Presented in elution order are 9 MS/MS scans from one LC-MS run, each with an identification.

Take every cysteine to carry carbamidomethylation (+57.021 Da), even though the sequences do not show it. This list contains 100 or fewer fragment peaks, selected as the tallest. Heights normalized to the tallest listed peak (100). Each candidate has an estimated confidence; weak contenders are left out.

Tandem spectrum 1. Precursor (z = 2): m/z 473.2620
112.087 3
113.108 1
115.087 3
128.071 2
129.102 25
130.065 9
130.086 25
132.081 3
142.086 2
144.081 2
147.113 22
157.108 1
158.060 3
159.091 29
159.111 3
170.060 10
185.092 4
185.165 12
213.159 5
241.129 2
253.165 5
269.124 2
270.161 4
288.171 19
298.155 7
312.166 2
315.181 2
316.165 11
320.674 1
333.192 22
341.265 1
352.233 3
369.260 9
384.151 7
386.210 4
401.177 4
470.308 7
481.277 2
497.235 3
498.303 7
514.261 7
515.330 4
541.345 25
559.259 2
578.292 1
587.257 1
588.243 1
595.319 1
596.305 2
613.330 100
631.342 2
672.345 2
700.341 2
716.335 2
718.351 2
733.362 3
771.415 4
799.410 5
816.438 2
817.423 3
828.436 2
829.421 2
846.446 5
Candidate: VLREDWK
Confidence in the match: 98%
Peak assignments:
| m/z | ion |
|---|---|
| 613.330 | b5 |
| 159.091 | imm W |
| 129.102 | y1-H2O |
| 130.086 | y1-NH3 |
| 333.192 | y2 |
| 147.113 | y1 |
| 185.165 | a2 |
| 316.165 | y2-NH3 |
| 369.260 | b3 |
| 498.303 | b4 |
| 514.261 | int. LRED |
| 470.308 | a4 |
| 213.159 | b2 |
| 799.410 | b6 |
| 846.446 | y6 |
| 401.177 | int. RED |
| 771.415 | a6 |
| 112.087 | imm R-NH3 |
| 352.233 | b3-NH3 |
| 733.362 | y5 |
| 596.305 | b5-NH3 |
| 829.421 | y6-NH3 |
| 315.181 | y2-H2O |
| 716.335 | y5-NH3 |
| 828.436 | y6-H2O |
| 481.277 | b4-NH3 |
| 341.265 | a3 |
| 587.257 | int. REDW |
| 595.319 | b5-H2O |

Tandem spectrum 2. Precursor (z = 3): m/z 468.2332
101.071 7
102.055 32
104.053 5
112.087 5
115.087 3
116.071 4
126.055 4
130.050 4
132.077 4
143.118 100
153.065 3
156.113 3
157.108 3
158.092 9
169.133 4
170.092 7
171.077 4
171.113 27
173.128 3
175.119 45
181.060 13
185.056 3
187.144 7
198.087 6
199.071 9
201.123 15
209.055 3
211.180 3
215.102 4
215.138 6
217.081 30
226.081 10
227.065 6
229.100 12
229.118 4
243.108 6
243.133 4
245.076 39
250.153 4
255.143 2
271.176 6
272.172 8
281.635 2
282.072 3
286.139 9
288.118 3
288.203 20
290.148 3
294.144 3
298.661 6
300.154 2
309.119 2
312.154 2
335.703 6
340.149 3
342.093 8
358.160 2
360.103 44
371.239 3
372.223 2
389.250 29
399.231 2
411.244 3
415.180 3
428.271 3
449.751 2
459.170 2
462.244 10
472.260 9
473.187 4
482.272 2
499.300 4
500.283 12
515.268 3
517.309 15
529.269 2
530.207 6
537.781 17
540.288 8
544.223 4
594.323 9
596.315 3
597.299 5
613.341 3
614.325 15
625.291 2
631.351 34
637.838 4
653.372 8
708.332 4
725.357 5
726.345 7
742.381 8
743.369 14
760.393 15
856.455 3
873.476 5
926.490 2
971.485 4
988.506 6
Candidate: AVDEDLENQTLR
Confidence in the match: 99%
Peak assignments:
| m/z | ion |
|---|---|
| 143.118 | a2 |
| 175.119 | y1 |
| 360.103 | int. DED |
| 245.076 | int. DE |
| 631.351 | y5 |
| 102.055 | imm E |
| 217.081 | int. DE-CO |
| 389.250 | y3 |
| 171.113 | b2 |
| 288.203 | y2 |
| 760.393 | y6 |
| 517.309 | y4 |
| 201.123 | int. DL-CO |
| 614.325 | y5-NH3 |
| 743.369 | y6-NH3 |
| 500.283 | y4-NH3 |
| 158.092 | y1-NH3 |
| 286.139 | b3 |
| 342.093 | int. DED-H2O |
| 742.381 | y6-H2O |
| 187.144 | int. TL-CO |
| 101.071 | imm Q |
| 988.506 | y8 |
| 530.207 | b5 |
| 215.138 | int. TL |
| 227.065 | int. DE-H2O |
| 271.176 | y2-NH3 |
| 243.108 | int. NQ |
| 112.087 | imm R-NH3 |
| 873.476 | y7 |
| 229.118 | int. DL |
| 215.102 | int. VD |
| 499.300 | y4-H2O |
| 243.133 | int. LE |
| 971.485 | y8-NH3 |
| 473.187 | int. DEDL |
| 250.153 | y4-H2O++ |
| 613.341 | y5-H2O |
| 856.455 | y7-NH3 |
| 340.149 | int. EDL-H2O |
| 415.180 | b4 |
| 157.108 | y1-H2O |
| 371.239 | y3-H2O |
| 459.170 | int. VDED |
| 372.223 | y3-NH3 |
| 358.160 | int. EDL |

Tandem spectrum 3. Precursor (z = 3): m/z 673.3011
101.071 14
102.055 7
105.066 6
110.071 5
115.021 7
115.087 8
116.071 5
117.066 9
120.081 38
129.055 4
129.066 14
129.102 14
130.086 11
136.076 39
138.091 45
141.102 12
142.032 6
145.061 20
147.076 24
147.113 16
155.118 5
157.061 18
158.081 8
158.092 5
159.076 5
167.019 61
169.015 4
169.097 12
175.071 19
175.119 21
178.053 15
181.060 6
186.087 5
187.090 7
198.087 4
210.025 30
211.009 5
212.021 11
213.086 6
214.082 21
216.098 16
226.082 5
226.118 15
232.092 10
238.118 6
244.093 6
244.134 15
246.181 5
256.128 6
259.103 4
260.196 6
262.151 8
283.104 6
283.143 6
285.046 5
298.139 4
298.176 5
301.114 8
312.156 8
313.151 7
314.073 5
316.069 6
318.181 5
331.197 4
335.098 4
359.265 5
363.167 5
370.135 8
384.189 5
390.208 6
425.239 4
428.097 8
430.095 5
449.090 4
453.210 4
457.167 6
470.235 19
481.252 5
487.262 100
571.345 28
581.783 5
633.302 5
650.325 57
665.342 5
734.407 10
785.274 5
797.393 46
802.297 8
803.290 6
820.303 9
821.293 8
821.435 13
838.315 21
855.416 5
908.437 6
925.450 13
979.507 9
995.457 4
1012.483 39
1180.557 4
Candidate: SGSSSSSSGNPASQFYPQSR
Confidence in the match: 99%
Peak assignments:
| m/z | ion |
|---|---|
| 487.262 | y4 |
| 650.325 | y5 |
| 797.393 | y6 |
| 1012.483 | y8 |
| 136.076 | imm Y |
| 120.081 | imm F |
| 147.076 | int. SS-CO |
| 214.082 | b3-H2O |
| 175.119 | y1 |
| 838.315 | b10 |
| 145.061 | b2 |
| 175.071 | int. SS |
| 470.235 | y4-NH3 |
| 157.061 | int. SS-H2O |
| 216.098 | int. SQ |
| 244.134 | y4++ |
| 226.118 | int. PQ |
| 101.071 | imm Q |
| 925.450 | y7 |
| 169.097 | int. PA |
| 141.102 | int. PA-CO |
| 232.092 | b3 |
| 820.303 | b10-H2O |
| 117.066 | a2 |
| 301.114 | b4-H2O |
| 262.151 | y2 |
| 821.293 | b10-NH3 |
| 313.151 | int. PQS |
| 256.128 | int. PAS |
| 238.118 | int. PAS-H2O |
| 390.208 | y3 |
| 159.076 | int. AS |
| 158.092 | y1-NH3 |
| 384.189 | int. PASQ |
| 363.167 | int. SQF |
| 581.783 | y10-H2O++ |
| 633.302 | y5-NH3 |
| 198.087 | int. SQ-H2O |
| 259.103 | int. SGN |
| 995.457 | y8-NH3 |

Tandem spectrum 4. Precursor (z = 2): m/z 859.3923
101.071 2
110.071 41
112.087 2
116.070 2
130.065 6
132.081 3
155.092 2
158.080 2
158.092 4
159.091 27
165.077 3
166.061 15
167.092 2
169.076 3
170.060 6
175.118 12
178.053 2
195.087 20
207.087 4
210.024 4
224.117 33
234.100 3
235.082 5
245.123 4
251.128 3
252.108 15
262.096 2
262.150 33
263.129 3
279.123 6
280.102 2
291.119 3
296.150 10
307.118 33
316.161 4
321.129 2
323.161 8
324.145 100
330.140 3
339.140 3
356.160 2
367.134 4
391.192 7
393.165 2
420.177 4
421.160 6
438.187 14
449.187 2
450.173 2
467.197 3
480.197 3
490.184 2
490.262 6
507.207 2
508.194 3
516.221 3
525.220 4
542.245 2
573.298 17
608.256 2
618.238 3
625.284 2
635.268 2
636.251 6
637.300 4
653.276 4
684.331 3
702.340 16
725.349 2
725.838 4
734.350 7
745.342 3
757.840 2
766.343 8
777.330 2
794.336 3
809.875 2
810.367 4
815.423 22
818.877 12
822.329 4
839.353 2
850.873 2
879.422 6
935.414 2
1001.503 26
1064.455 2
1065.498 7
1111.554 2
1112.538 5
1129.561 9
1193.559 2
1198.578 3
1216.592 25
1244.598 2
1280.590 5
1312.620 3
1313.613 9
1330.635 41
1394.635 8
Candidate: WHNSQWLEM[+15.9949]VESR
Confidence in the match: 99%
Peak assignments:
| m/z | ion |
|---|---|
| 324.145 | b2 |
| 110.071 | imm H |
| 1330.635 | y11-CH4SO |
| 262.150 | y2 |
| 159.091 | imm W |
| 1001.503 | y8-CH4SO |
| 1216.592 | y10-CH4SO |
| 815.423 | y7-CH4SO |
| 573.298 | y5-CH4SO |
| 702.340 | y6-CH4SO |
| 252.108 | int. HN |
| 438.187 | b3 |
| 175.118 | y1 |
| 296.150 | a2 |
| 1129.561 | y9-CH4SO |
| 766.343 | y6 |
| 1394.635 | y11 |
| 391.192 | y3 |
| 1065.498 | y8 |
| 879.422 | y7 |
| 421.160 | b3-NH3 |
| 636.251 | b5-NH3 |
| 490.262 | y4 |
| 1280.590 | y10 |
| 653.276 | b5 |
| 245.123 | y2-NH3 |
| 158.092 | y1-NH3 |
| 525.220 | b4 |
| 637.300 | y5 |
| 822.329 | b6-NH3 |
| 339.140 | int. HNS |
| 467.197 | int. HNSQ |
| 330.140 | int. NSQ |
| 516.221 | int. NSQW |
| 508.194 | b4-NH3 |
| 935.414 | b7-NH3 |
| 635.268 | b5-H2O |
| 507.207 | b4-H2O |
| 1064.455 | b8-NH3 |
| 839.353 | b6 |
| 101.071 | imm Q |
| 1193.559 | y9 |
| 850.873 | parent-NH3++ |
| 112.087 | imm R-NH3 |
| 321.129 | int. HNS-H2O |
| 625.284 | a5 |
| 757.840 | y12-NH3++ |

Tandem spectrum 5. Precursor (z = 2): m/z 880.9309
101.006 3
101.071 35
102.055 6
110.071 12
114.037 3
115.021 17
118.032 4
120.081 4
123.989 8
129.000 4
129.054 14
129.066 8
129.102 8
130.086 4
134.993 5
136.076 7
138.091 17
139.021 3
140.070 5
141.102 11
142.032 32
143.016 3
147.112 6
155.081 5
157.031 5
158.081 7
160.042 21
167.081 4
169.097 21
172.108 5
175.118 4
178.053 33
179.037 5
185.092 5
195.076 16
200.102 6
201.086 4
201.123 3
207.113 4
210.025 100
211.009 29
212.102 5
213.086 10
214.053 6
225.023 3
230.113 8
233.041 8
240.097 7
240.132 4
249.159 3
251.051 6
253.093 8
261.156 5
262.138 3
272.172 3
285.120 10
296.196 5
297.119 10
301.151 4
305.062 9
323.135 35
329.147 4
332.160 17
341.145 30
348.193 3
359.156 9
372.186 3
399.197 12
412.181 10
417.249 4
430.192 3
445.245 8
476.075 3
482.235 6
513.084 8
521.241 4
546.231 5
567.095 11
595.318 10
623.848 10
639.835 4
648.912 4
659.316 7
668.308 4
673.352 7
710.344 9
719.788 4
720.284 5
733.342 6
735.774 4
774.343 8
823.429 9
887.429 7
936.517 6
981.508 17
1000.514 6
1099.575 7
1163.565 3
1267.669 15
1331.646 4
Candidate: ETQAPAYLIDLM[+15.9949]HDK
Confidence in the match: 99%
Peak assignments:
| m/z | ion |
|---|---|
| 101.071 | imm Q |
| 341.145 | b3-H2O |
| 1267.669 | y11-CH4SO |
| 110.071 | imm H |
| 399.197 | y3 |
| 595.318 | y5-CH4SO |
| 213.086 | b2-H2O |
| 412.181 | b4-H2O |
| 823.429 | y7-CH4SO |
| 359.156 | b3 |
| 710.344 | y6-CH4SO |
| 129.102 | y1-H2O |
| 774.343 | y6 |
| 887.429 | y7 |
| 1099.575 | y9-CH4SO |
| 136.076 | imm Y |
| 659.316 | y5 |
| 936.517 | y8-CH4SO |
| 147.112 | y1 |
| 482.235 | y4-CH4SO |
| 1000.514 | y8 |
| 102.055 | a1 |
| 546.231 | y4 |
| 130.086 | y1-NH3 |
| 430.192 | b4 |
| 262.138 | y2 |
| 1163.565 | y9 |

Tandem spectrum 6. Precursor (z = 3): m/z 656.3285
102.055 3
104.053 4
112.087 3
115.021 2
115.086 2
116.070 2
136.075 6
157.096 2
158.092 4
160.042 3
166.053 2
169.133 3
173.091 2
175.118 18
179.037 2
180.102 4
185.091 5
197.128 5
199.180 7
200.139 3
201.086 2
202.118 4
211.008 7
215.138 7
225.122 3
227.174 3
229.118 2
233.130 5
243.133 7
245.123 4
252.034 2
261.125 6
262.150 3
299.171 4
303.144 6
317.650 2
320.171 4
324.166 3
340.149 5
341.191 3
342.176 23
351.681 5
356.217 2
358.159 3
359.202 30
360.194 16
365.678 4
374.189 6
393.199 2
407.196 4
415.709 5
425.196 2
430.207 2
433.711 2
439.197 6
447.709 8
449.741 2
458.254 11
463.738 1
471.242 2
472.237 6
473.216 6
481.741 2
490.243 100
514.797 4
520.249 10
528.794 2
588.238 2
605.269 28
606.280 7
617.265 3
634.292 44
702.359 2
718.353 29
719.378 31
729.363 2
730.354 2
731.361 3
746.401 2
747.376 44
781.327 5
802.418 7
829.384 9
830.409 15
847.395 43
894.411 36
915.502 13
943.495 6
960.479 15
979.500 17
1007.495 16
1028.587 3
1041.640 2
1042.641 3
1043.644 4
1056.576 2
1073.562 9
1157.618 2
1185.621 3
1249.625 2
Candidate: YRAENIM[+15.9949]LLELDMPSR
Confidence in the match: 99%
Peak assignments:
| m/z | ion |
|---|---|
| 490.243 | y4 |
| 747.376 | b6 |
| 634.292 | b5 |
| 847.395 | y7 |
| 894.411 | b7 |
| 719.378 | a6 |
| 359.202 | y3 |
| 718.353 | y6 |
| 605.269 | y5 |
| 342.176 | y3-NH3 |
| 175.118 | y1 |
| 979.500 | a8 |
| 1007.495 | b8 |
| 960.479 | y8 |
| 830.409 | b7-CH4SO |
| 520.249 | b4 |
| 829.384 | y7-H2O |
| 1073.562 | y9 |
| 447.709 | b7++ |
| 215.138 | int. LE-CO |
| 199.180 | int. LL-CO |
| 243.133 | int. LE |
| 136.075 | imm Y |
| 473.216 | y4-NH3 |
| 943.495 | b8-CH4SO |
| 439.197 | b7-NH3++ |
| 374.189 | b6++ |
| 472.237 | y4-H2O |
| 261.125 | int. IM[+15.9949] |
| 233.130 | int. IM[+15.9949]-CO |
| 185.091 | int. PS |
| 340.149 | int. ELD-H2O |
| 245.123 | y2-NH3 |
| 158.092 | y1-NH3 |
| 320.171 | b2 |
| 365.678 | b6-NH3++ |
| 104.053 | imm M |
| 227.174 | int. LL |
| 225.122 | int. LE-H2O |
| 358.159 | int. ELD |
| 102.055 | imm E |
| 112.087 | imm R-NH3 |
| 262.150 | y2 |
| 617.265 | b5-NH3 |
| 1185.621 | b10-CH4SO |
| 341.191 | y3-H2O |
| 317.650 | b5++ |
| 730.354 | b6-NH3 |
| 157.096 | int. PS-CO |
| 1249.625 | b10 |
| 1056.576 | b9-CH4SO |
| 588.238 | y5-NH3 |
| 729.363 | b6-H2O |
| 229.118 | int. LD |
| 201.086 | int. AE |
| 173.091 | int. AE-CO |
| 471.242 | int. LELD |
| 356.217 | int. LLE |

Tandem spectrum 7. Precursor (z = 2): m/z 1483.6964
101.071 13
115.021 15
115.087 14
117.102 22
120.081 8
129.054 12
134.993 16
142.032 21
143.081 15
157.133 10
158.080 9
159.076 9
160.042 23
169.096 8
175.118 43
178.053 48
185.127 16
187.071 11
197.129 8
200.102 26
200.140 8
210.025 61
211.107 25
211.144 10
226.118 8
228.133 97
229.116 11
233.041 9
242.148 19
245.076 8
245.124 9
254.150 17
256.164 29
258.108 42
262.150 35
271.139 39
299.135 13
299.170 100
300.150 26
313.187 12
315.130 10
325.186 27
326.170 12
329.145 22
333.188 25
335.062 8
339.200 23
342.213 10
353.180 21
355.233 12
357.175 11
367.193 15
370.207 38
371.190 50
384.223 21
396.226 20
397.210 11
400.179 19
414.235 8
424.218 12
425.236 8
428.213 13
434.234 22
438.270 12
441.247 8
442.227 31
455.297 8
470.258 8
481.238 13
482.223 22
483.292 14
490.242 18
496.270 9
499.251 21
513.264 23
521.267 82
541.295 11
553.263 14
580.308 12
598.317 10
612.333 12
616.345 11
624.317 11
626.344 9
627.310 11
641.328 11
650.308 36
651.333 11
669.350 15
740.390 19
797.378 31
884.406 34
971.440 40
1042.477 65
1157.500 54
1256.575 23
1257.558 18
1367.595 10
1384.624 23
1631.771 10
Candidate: VQAALDAALQDEDEIQVDASSFESTASR
Confidence in the match: 99%
Peak assignments:
| m/z | ion |
|---|---|
| 299.170 | b3 |
| 228.133 | b2 |
| 521.267 | y5 |
| 1042.477 | y10 |
| 1157.500 | y11 |
| 371.190 | int. EIQ |
| 175.118 | y1 |
| 258.108 | int. DAA |
| 971.440 | y9 |
| 271.139 | int. QAA |
| 370.207 | b4 |
| 650.308 | y6 |
| 262.150 | y2 |
| 884.406 | y8 |
| 797.378 | y7 |
| 256.164 | int. AAL |
| 200.102 | int. QA |
| 333.188 | y3 |
| 211.107 | b2-NH3 |
| 1384.624 | y13 |
| 1256.575 | y12 |
| 434.234 | y4 |
| 353.180 | b4-NH3 |
| 384.223 | int. QAAL |
| 740.390 | b8 |
| 242.148 | int. LQ |
| 185.127 | int. AL |
| 669.350 | b7 |
| 143.081 | int. AA |
| 115.087 | int. AA-CO |
| 483.292 | b5 |
| 101.071 | imm Q |
| 428.213 | int. ALQD |
| 313.187 | int. ALQ |
| 580.308 | b6-H2O |
| 357.175 | int. LQD |
| 229.116 | int. LD |
| 187.071 | int. DA |
| 157.133 | int. AL-CO |
| 1367.595 | y13-NH3 |
| 342.213 | a4 |
| 598.317 | b6 |
| 245.124 | y2-NH3 |
| 159.076 | int. AS |
| 455.297 | a5 |
| 245.076 | int. DE |
| 120.081 | imm F |
| 470.258 | int. EIQV |
| 200.140 | a2 |

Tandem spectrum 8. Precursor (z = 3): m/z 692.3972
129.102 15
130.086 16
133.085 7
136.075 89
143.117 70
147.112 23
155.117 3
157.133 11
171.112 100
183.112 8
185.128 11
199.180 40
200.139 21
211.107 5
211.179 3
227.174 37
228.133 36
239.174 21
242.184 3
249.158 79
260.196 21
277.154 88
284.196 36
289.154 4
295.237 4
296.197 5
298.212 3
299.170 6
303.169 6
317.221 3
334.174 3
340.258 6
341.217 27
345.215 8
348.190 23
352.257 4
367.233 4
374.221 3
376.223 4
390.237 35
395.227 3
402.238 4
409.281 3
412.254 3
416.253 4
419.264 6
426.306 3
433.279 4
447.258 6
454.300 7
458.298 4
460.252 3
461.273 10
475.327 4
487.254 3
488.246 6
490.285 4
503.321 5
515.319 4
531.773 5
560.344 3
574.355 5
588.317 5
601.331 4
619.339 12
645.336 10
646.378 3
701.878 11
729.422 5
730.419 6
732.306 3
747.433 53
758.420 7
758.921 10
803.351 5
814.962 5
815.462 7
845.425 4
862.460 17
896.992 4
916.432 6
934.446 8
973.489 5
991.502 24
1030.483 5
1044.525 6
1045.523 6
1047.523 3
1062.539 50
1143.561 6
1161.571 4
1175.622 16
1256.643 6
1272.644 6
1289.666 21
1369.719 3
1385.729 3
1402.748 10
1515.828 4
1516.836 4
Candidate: VALYLLLNLAEDTRTELK
Confidence in the match: 99%
Peak assignments:
| m/z | ion |
|---|---|
| 171.112 | b2 |
| 136.075 | imm Y |
| 277.154 | int. LY |
| 249.158 | int. LY-CO |
| 143.117 | a2 |
| 747.433 | y6 |
| 1062.539 | y9 |
| 199.180 | int. LL-CO |
| 227.174 | int. LL |
| 228.133 | int. LN |
| 284.196 | b3 |
| 390.237 | int. LYL |
| 341.217 | int. LLN |
| 991.502 | y8 |
| 348.190 | int. ALY |
| 147.112 | y1 |
| 1289.666 | y11 |
| 200.139 | int. LN-CO |
| 260.196 | y2 |
| 862.460 | y7 |
| 1175.622 | y10 |
| 130.086 | y1-NH3 |
| 129.102 | y1-H2O |
| 701.878 | y12++ |
| 185.128 | int. AL |
| 157.133 | int. AL-CO |
| 645.336 | y11++ |
| 461.273 | int. ALYL |
| 758.921 | y13++ 13C |
| 1402.748 | y12 |
| 454.300 | int. LLLN |
| 815.462 | y14++ 13C |
| 758.420 | y13++ |
| 1272.644 | y11-NH3 |
| 340.258 | int. LLL |
| 488.246 | int. TRTE |
| 419.264 | a4 |
| 299.170 | int. NLA |
| 1045.523 | y9-H2O 13C |
| 447.258 | b4 |
| 1044.525 | y9-H2O |
| 973.489 | y8-H2O |
| 531.773 | y9++ |
| 588.317 | y10++ |
| 814.962 | y14++ |
| 503.321 | int. LYLL |
| 729.422 | y6-H2O |
| 845.425 | y7-NH3 |
| 490.285 | y4 |
| 1516.836 | y13 13C |
| 1515.828 | y13 |
| 487.254 | y8-H2O++ |
| 374.221 | y6++ |
| 412.254 | int. LNLA |
| 560.344 | b5 |
| 1385.729 | y12-NH3 |
| 242.184 | y2-H2O |

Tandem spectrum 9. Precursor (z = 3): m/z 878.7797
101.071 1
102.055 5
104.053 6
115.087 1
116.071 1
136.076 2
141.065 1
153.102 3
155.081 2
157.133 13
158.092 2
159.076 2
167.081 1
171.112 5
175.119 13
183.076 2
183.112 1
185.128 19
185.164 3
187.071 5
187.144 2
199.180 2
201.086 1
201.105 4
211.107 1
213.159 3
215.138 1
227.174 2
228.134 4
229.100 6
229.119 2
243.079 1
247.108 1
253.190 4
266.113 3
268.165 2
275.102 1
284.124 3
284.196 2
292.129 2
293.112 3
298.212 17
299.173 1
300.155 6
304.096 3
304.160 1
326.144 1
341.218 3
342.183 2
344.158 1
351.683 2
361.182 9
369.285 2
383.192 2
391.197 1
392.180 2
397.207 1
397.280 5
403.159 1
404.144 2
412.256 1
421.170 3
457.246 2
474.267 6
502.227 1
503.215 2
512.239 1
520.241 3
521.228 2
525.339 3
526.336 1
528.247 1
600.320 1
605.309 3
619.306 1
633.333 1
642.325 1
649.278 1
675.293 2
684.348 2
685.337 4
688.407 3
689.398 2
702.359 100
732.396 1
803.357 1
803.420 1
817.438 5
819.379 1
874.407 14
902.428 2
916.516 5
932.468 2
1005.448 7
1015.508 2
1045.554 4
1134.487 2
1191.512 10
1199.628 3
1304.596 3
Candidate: ALIVQYEVEATILGEMGDPMLGER
Confidence in the match: 99%
Peak assignments:
| m/z | ion |
|---|---|
| 702.359 | y6 |
| 185.128 | b2 |
| 298.212 | b3 |
| 874.407 | y8 |
| 175.119 | y1 |
| 157.133 | a2 |
| 1191.512 | y11 |
| 361.182 | y3 |
| 1005.448 | y9 |
| 300.155 | int. VEA |
| 474.267 | y4 |
| 104.053 | imm M |
| 229.100 | int. PM |
| 102.055 | imm E |
| 187.071 | int. GE |
| 397.280 | b4 |
| 817.438 | b7 |
| 171.112 | int. LG |
| 916.516 | b8 |
| 201.105 | int. PM-CO |
| 228.134 | int. VQ |
| 685.337 | y6-NH3 |
| 1045.554 | b9 |
| 421.170 | int. QYE |
| 520.241 | int. VQYE |
| 293.112 | int. YE |
| 1304.596 | y12 |
| 185.164 | int. IV-CO |
| 688.407 | b6 |
| 525.339 | b5 |
| 304.096 | int. MGD |
| 341.218 | int. IVQ |
| 605.309 | y5 |
| 1199.628 | b11-H2O |
| 213.159 | int. IV |
| 183.076 | int. EA-H2O |
| 229.119 | int. EV |
| 392.180 | int. YEV |
| 684.348 | y6-H2O |
| 199.180 | int. LI-CO |
| 342.183 | int. PML |
| 136.076 | imm Y |
| 1134.487 | y10 |
| 292.129 | int. QY |
| 369.285 | a4 |
| 187.144 | int. TI-CO |
| 227.174 | int. LI |
| 284.196 | int. ILG |
| 158.092 | y1-NH3 |
| 351.683 | y6++ |
| 159.076 | int. GE-CO |
| 344.158 | y3-NH3 |
| 528.247 | int. PMLGE |
| 304.160 | y2 |
| 275.102 | int. YE-H2O |
| 101.071 | imm Q |
| 215.138 | int. TI |
| 211.107 | int. EV-H2O |
| 391.197 | int. VQY |
| 201.086 | int. EA |
| 403.159 | int. QYE-H2O |

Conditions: Sampled organism(s): Mus musculus. Cross-linking mass spectrometry of the mouse kinesin-2 complex KIF3A/KIF3B/KAP3 using the cleavable cross-linker DSSO to map cross-link sites and inform the complex architecture. A single run is available. Recorded for this sample: material: purified KIF3A/KIF3B/KAP3 protein complex; treatment: cross-linked with DSSO. The protease here was trypsin. These are HCD spectra acquired on Q Exactive.